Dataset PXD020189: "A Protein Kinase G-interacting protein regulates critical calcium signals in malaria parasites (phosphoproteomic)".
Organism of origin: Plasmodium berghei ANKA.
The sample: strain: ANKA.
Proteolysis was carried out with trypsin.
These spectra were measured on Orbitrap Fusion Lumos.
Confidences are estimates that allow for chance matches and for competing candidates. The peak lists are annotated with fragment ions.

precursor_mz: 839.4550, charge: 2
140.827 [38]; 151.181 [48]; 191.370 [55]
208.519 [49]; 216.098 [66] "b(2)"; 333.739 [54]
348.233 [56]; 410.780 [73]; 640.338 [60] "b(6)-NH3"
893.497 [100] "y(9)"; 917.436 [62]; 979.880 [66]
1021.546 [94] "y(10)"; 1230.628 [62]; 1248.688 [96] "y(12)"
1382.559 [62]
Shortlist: {"QSTINLQSSSASILTK": 0.90}
Molecular formula: C70H124N20O27; Monoisotopic mass: 1676.8945 Da; Mass error: +0.6 ppm; Source protein: TOG domain-containing protein (PBANKA_1337500, A0A509AS96); Location: 1025-1040; Neutral mass: 1676.895 Da